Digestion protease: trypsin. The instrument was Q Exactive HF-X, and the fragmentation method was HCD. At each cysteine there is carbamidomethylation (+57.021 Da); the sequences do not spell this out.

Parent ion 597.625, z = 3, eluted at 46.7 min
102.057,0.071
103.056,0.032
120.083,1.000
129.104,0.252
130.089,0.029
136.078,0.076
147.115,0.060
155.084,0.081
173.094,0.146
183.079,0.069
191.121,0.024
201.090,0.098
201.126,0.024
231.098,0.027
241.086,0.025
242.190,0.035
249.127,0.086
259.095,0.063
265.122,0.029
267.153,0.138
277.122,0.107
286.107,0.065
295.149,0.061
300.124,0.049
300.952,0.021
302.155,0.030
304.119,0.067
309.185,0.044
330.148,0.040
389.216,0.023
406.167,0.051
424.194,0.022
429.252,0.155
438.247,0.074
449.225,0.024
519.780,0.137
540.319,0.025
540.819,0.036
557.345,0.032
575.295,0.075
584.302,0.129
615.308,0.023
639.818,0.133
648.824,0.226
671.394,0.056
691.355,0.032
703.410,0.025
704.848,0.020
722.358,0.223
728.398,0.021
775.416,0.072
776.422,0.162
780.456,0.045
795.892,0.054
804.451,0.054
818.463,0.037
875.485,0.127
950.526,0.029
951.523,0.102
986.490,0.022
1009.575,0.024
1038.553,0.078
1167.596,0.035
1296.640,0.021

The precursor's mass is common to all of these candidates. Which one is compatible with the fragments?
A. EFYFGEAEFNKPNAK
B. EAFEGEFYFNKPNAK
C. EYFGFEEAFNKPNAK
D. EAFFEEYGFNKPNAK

Choose D, EAFFEEYGFNKPNAK. The number of matched b and y ions is 6 for A, 8 for B, 5 for C and 16 for D.

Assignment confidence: almost certain, 99%
Fragment matches: 147.115 y1, 429.252 y4, 557.345 y5, 671.394 y6, 818.463 y7, 875.485 y8, 438.247 y8++, 1038.553 y9, 519.780 y9++, 1167.596 y10, 584.302 y10++, 1296.640 y11, 648.824 y11++, 722.358 y12++, 795.892 y13++, 201.090 b2, 129.104 y1-H2O, 130.089 y1-NH3, 201.126 y2-NH3, 540.319 y5-NH3, 575.295 y10-H2O++, 639.818 y11-H2O++, 183.079 b2-H2O, 330.148 b3-H2O, 102.057 a1, 173.094 a2, 241.086 internal EE-H2O, 249.127 internal FE-CO, 259.095 internal EE, 267.153 internal FF-CO, 277.122 internal FE, 295.149 internal FF, 406.167 internal FEE, 424.194 internal FFE, 120.083 imm F, 136.078 imm Y